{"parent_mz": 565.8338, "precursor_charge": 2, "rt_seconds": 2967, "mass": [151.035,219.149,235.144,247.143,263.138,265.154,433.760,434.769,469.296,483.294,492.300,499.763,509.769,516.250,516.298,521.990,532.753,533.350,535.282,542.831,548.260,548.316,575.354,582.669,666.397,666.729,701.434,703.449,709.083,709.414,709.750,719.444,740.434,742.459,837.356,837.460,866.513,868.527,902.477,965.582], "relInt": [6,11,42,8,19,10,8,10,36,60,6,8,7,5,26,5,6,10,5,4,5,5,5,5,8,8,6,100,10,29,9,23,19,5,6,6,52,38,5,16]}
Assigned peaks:
* 265.154 = y(2)
* 740.434 = y(6)
* 868.527 = y(7)
* 434.769 = y(7)²⁺
* 516.298 = y(8)²⁺
* 263.138 = b(2)
* 719.444 = b(6)
* 866.513 = b(7)
* 433.760 = b(7)²⁺
* 965.582 = b(8)
* 483.294 = b(8)²⁺
* 247.143 = y(2)-H2O
* 701.434 = b(6)-H2O
* 235.144 = a(2)
Peptide: VYKKSIFVF
Match probability: 99%
Monoisotopic mass: 1129.6536 Da | Precursor error: -0.5 ppm | Share of listed intensity explained: 52% | Backbone bonds with an ion: 6 of 8 | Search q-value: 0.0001 | Organism: Homo sapiens | Precursor neutral mass: 1129.653 Da

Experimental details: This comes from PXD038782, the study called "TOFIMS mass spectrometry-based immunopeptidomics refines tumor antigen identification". The sample is from Homo sapiens. Recorded for this sample: extract: HLA ligand immunoaffinity purification; method: Orbitrap Fusion Lumos DDA. No digest: the peptides were measured without adding a protease. Dissociation method: CID.